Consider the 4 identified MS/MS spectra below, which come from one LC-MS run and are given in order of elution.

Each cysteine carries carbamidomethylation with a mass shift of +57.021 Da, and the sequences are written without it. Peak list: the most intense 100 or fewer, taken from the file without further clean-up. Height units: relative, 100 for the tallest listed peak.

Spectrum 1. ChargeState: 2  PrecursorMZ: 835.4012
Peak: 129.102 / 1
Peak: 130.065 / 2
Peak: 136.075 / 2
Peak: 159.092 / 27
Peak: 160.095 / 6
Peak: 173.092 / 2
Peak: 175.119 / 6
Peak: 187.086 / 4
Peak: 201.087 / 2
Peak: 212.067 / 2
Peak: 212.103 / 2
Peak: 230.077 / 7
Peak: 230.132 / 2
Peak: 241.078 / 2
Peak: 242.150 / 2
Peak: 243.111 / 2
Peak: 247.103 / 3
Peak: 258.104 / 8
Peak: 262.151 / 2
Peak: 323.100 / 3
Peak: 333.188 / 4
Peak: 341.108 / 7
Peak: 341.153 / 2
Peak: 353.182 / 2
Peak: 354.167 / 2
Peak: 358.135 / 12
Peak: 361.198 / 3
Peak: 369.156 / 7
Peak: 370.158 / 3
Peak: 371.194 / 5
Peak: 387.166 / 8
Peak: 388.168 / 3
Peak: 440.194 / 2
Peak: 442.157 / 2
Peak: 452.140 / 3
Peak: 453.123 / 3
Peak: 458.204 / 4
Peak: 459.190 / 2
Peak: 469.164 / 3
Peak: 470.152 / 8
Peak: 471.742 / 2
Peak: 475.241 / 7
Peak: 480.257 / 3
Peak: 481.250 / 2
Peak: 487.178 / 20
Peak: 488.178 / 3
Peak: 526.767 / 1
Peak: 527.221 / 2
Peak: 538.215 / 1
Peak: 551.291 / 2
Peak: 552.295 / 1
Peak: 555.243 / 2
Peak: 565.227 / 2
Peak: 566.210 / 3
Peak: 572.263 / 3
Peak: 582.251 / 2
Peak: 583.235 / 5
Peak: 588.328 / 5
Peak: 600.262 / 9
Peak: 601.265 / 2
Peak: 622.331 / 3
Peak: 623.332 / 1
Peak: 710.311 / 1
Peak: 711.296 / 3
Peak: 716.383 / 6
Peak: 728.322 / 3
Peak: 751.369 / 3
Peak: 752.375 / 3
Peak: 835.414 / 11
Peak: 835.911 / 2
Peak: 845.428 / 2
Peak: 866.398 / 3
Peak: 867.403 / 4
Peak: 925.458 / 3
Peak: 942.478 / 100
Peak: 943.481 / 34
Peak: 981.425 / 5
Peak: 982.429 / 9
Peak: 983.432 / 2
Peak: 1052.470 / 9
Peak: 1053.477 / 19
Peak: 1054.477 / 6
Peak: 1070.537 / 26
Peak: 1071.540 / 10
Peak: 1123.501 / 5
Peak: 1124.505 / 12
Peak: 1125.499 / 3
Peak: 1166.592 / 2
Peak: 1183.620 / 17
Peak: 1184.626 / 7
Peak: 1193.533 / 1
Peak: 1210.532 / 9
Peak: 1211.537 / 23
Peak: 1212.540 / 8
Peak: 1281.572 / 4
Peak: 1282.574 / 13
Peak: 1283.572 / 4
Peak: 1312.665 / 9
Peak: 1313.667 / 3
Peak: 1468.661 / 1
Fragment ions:
175.119,y1
361.198,y2
475.241,y3
588.328,y4
716.383,y5
845.428,y6
942.478,y7
471.742,y7++
1070.537,y8
1183.620,y9
1312.665,y10
230.077,b2
358.135,b3
487.178,b4
600.262,b5
728.322,b6
925.458,y7-NH3
526.767,y8-H2O++
1166.592,y9-NH3
212.067,b2-H2O
341.108,b3-NH3
469.164,b4-H2O
470.152,b4-NH3
582.251,b5-H2O
583.235,b5-NH3
710.311,b6-H2O
711.296,b6-NH3
572.263,a5
242.150,internal-LQ
243.111,internal-NQ
353.182,internal-QEL-H2O
371.194,internal-QEL
159.092,Imm-W
160.095,Imm-W isotope
488.178,b4 isotope
601.265,b5 isotope
943.481,y7 isotope
1071.540,y8 isotope
1184.626,y9 isotope
1313.667,y10 isotope
Best match: DNQELQPEQINWR
Chance of being right: 0.99
Modifications: none
Formula: C71H108N22O25
Calculated mass: 1668.7856 Da
Error: +1.3 ppm
Backbone bonds with an ion: 11 of 12
Measured neutral mass: 1668.788 Da

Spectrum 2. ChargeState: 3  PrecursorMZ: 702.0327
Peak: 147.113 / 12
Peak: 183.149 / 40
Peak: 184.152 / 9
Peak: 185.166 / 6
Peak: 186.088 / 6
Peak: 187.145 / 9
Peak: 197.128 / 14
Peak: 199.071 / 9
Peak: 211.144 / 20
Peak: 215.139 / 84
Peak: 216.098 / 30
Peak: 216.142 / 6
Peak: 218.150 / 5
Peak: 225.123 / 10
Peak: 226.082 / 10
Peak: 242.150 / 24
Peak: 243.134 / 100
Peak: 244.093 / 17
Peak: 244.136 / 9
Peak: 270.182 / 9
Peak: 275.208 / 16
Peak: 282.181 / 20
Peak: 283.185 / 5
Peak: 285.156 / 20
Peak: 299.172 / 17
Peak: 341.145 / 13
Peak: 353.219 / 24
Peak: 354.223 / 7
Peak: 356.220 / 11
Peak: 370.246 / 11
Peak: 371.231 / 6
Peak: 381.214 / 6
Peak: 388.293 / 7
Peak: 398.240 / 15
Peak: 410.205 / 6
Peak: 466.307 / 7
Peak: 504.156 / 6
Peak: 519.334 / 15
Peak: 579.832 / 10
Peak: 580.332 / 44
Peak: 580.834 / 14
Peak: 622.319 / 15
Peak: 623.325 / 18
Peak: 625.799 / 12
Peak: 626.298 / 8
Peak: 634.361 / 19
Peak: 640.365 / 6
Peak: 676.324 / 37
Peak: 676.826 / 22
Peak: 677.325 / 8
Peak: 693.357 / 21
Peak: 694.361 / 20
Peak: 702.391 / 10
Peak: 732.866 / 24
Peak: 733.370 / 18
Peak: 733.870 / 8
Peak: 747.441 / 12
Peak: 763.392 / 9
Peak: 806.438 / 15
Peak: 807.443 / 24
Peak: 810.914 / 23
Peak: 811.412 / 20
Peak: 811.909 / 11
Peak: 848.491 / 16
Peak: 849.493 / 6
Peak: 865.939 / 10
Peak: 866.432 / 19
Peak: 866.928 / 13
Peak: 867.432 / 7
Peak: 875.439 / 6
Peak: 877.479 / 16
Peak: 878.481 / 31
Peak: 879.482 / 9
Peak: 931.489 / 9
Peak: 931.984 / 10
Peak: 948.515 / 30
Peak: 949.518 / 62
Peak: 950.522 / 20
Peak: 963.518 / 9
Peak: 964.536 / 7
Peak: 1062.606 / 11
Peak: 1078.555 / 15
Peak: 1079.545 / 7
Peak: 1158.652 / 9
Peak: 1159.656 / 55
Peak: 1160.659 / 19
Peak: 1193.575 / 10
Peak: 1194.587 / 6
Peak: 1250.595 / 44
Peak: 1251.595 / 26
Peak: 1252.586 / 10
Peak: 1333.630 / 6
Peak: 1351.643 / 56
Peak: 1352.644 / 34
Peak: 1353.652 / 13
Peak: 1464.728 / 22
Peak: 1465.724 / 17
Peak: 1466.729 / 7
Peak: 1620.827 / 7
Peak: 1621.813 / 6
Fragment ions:
147.113,y1
275.208,y2
388.293,y3
519.334,y4
634.361,y5
747.441,y6
848.491,y7
963.518,y8
1078.555,y9
1193.575,y10
1250.595,y11
625.799,y11++
1351.643,y12
676.324,y12++
1464.728,y13
732.866,y13++
1620.827,y15
810.914,y15++
931.489,y17++
243.134,b2
356.220,b3
640.365,b6
1333.630,y12-H2O
865.939,y16-H2O++
866.432,y16-NH3++
225.123,b2-H2O
215.139,a2
186.088,internal-QG
242.150,internal-LQ
270.182,internal-GVI
285.156,internal-QGV
299.172,internal-LQG
371.231,internal-GVIT
398.240,internal-LQGV
216.142,a2 isotope
244.136,b2 isotope
626.298,y11++ isotope
676.826,y12++ isotope
677.325,y12++ 2nd isotope
733.370,y13++ isotope
733.870,y13++ 2nd isotope
811.412,y15++ isotope
811.909,y15++ 2nd isotope
849.493,y7 isotope
866.928,y16-NH3++ isotope
867.432,y16-NH3++ 2nd isotope
931.984,y17++ isotope
1194.587,y10 isotope
1251.595,y11 isotope
1352.644,y12 isotope
1353.652,y12 2nd isotope
1465.724,y13 isotope
1466.729,y13 2nd isotope
Best match: LELQGVITGDDDTIDMIKK
Chance of being right: 0.99
Modifications: none
Formula: C90H154N22O33S
Calculated mass: 2103.0769 Da
Error: -0.3 ppm
Backbone bonds with an ion: 16 of 18
Measured neutral mass: 2103.076 Da
Probable second peptide in the scan: NEPIAALAGEAFAK, 2+, precursor 701.37. Ions: y2 218.150, b2 244.093, b3 341.145, y6 622.319, y7 693.357, y8 806.438, y9 877.479, y10 948.515, y12 1158.652

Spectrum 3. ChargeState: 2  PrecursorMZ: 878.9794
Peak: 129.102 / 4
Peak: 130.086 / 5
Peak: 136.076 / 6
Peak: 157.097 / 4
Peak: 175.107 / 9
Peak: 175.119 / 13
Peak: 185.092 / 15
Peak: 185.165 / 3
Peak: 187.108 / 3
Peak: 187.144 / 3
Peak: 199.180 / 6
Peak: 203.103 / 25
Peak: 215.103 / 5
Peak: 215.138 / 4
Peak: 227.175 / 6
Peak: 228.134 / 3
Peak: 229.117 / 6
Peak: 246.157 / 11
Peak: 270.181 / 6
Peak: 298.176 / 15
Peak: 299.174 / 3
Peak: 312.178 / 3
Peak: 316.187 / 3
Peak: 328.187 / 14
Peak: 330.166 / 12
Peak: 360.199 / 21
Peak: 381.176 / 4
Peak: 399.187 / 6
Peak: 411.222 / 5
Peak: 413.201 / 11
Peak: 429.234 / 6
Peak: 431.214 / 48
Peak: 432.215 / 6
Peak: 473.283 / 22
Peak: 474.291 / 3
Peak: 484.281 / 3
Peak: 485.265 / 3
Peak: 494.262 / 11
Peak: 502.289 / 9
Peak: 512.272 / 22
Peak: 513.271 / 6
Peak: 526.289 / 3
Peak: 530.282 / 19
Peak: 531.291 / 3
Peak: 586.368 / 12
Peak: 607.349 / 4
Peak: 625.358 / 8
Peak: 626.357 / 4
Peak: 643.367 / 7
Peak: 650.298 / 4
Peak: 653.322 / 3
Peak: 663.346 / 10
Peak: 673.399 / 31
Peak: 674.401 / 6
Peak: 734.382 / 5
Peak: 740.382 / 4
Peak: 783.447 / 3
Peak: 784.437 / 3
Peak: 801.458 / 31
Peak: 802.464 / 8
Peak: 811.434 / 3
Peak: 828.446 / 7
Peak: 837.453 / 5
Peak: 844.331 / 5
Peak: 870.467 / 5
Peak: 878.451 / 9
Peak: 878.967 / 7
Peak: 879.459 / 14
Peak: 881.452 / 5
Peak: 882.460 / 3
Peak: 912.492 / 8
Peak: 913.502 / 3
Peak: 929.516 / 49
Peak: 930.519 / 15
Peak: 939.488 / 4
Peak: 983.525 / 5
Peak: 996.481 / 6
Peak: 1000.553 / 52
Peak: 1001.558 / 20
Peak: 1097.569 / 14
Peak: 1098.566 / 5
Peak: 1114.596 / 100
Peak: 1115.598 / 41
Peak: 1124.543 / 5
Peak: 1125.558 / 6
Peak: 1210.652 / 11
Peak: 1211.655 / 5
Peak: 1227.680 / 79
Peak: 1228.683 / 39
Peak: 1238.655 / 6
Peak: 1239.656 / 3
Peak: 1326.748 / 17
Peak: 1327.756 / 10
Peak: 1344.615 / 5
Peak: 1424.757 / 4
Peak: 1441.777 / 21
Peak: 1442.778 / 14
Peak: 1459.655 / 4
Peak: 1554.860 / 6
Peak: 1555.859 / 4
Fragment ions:
175.119,y1
246.157,y2
360.199,y3
473.283,y4
586.368,y5
673.399,y6
801.458,y7
929.516,y8
1000.553,y9
1114.596,y10
1227.680,y11
1326.748,y12
1441.777,y13
1554.860,y14
203.103,b2
316.187,b3
431.214,b4
530.282,b5
643.367,b6
828.446,b8
783.447,y7-H2O
784.437,y7-NH3
912.492,y8-NH3
983.525,y9-NH3
1097.569,y10-NH3
1210.652,y11-NH3
1424.757,y13-NH3
185.092,b2-H2O
298.176,b3-H2O
413.201,b4-H2O
512.272,b5-H2O
625.358,b6-H2O
740.382,b7-NH3
175.107,a2
502.289,a5
870.467,prec-NH3++
187.108,internal-DV-CO
187.144,internal-TL-CO
199.180,internal-LL-CO
215.103,internal-DV
215.138,internal-TL
227.175,internal-LL
228.134,internal-LN
229.117,internal-LD
299.174,internal-LNA
328.187,internal-LDV
330.166,internal-TLD
429.234,internal-TLDV
432.215,b4 isotope
474.291,y4 isotope
513.271,b5-H2O isotope
531.291,b5 isotope
626.357,b6-H2O isotope
674.401,y6 isotope
802.464,y7 isotope
913.502,y8-NH3 isotope
930.519,y8 isotope
1001.558,y9 isotope
1098.566,y10-NH3 isotope
1115.598,y10 isotope
1211.655,y11-NH3 isotope
1228.683,y11 isotope
1327.756,y12 isotope
1442.778,y13 isotope
1555.859,y14 isotope
Best match: TTLDVLNAQQSLLNAR
Chance of being right: 0.99
Modifications: none
Formula: C74H129N23O26
Calculated mass: 1755.9479 Da
Error: -2.1 ppm
Backbone bonds with an ion: 14 of 15
Measured neutral mass: 1755.944 Da

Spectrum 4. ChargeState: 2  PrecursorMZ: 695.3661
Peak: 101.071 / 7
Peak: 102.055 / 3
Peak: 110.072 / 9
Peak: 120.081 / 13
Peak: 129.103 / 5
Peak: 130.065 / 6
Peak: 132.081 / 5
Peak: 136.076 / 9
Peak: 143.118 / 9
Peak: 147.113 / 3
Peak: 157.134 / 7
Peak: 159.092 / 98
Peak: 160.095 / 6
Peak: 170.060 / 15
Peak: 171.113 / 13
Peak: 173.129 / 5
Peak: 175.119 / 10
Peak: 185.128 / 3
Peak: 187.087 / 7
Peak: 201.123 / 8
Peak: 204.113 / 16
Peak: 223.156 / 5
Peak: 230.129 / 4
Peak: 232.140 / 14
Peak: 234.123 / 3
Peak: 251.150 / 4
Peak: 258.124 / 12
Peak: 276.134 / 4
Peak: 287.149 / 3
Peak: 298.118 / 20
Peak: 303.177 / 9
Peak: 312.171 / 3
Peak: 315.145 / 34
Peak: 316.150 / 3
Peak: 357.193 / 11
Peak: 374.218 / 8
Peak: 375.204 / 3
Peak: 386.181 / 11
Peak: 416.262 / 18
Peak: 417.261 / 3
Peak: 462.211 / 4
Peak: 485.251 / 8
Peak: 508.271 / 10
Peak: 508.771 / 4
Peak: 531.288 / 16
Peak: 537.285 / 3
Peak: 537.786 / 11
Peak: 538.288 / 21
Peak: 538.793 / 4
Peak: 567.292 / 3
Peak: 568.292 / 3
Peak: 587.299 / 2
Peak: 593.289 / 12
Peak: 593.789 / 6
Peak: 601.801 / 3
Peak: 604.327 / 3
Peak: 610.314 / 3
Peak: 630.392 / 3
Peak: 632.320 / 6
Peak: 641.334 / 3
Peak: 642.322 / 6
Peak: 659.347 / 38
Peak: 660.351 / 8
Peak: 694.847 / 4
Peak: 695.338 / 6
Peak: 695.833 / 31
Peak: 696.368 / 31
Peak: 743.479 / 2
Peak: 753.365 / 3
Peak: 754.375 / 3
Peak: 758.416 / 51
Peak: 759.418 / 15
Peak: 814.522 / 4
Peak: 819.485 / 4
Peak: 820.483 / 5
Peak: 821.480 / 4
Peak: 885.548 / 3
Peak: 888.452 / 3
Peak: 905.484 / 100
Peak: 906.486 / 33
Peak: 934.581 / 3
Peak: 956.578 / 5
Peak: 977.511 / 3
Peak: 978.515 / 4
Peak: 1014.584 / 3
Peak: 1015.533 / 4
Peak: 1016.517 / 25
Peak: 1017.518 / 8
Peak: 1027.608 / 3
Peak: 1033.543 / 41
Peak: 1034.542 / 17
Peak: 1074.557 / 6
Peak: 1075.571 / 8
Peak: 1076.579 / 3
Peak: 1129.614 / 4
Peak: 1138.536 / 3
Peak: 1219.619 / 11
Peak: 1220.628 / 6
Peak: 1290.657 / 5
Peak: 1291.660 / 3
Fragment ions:
175.119,y1
232.140,y2
303.177,y3
416.262,y4
531.288,y5
659.347,y6
758.416,y7
905.484,y8
1033.543,y9
1219.619,y10
610.314,y10++
1290.657,y11
171.113,b2
357.193,b3
485.251,b4
632.320,b5
641.334,y6-H2O
642.322,y6-NH3
888.452,y8-NH3
1015.533,y9-H2O
1016.517,y9-NH3
508.271,y9-H2O++
601.801,y10-NH3++
143.118,a2
604.327,a5
157.134,internal-LA-CO
185.128,internal-LA
230.129,internal-AW-CO
258.124,internal-AW
276.134,internal-QF
287.149,internal-WQ-CO
315.145,internal-WQ
375.204,internal-QFV
386.181,internal-AWQ
462.211,internal-WQF
101.071,Imm-Q
120.081,Imm-F
159.092,Imm-W
160.095,Imm-W isotope
316.150,internal-WQ isotope
417.261,y4 isotope
508.771,y9-H2O++ isotope
660.351,y6 isotope
759.418,y7 isotope
906.486,y8 isotope
1017.518,y9-NH3 isotope
1034.542,y9 isotope
1220.628,y10 isotope
1291.660,y11 isotope
Best match: VAWQFVQDLAGR
Chance of being right: 0.99
Modifications: none
Formula: C64H96N18O17
Calculated mass: 1388.7201 Da
Error: -1.8 ppm
Backbone bonds with an ion: 11 of 11
Measured neutral mass: 1388.718 Da

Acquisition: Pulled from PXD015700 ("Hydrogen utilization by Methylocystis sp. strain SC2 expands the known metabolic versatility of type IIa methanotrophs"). The sample was prepared from Methylocystis hydrogenophila. Conditions of this sample: strain: SC2; material: cells. Cleaved with trypsin. Acquisition was done on Q Exactive.